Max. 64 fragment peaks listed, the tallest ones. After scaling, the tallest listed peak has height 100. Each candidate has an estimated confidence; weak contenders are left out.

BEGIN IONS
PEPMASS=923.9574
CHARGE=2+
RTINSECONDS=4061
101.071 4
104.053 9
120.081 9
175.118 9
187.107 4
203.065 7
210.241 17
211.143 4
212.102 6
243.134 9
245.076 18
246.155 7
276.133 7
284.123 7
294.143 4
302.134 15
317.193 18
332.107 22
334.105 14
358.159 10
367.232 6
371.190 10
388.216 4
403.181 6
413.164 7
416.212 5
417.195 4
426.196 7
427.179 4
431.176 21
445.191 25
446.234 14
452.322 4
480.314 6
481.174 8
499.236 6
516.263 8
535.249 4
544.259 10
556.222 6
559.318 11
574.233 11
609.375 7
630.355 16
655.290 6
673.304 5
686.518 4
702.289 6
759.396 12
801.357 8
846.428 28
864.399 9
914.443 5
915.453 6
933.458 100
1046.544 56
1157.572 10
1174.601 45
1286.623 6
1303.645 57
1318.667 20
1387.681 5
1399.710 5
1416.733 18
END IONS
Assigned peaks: 175.118: y1, 246.155: y2, 317.193: y3, 446.234: y4, 559.318: y5, 630.355: y6, 759.396: y7, 846.428: y8, 933.458: y9, 1046.544: y10, 1174.601: y11, 1303.645: y12, 1416.733: y13, 187.107: b2, 302.134: b3, 431.176: b4, 544.259: b5, 673.304: b6, 801.357: b7, 914.443: b8, 1157.572: y11-NH3, 1286.623: y12-NH3, 1399.710: y13-NH3, 284.123: b3-H2O, 413.164: b4-H2O, 655.290: b6-H2O, 403.181: a4, 516.263: a5, 203.065: internal SD, 243.134: internal EL, 245.076: internal DE, 332.107: internal SDE, 358.159: internal DEL, 371.190: internal LEQ, 416.212: internal QLSS, 417.195: internal LSSE, 445.191: internal SDEL, 101.071: Q immonium, 915.453: b8 M+1
What it could be: {"VSDELEQLSSEALEAAR": 0.99}
Modifications: none | Calculated mass: 1845.8956 Da | Matched intensity: 77% | Cleavages seen: 15 of 16 | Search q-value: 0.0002 | Specificity: one end was not made by the enzyme | Order not shown by the fragments: V1-S2

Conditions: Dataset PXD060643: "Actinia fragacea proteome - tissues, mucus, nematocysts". organism=Actinia fragacea. The protease here was trypsin. MS/MS acquired on Q Exactive HF.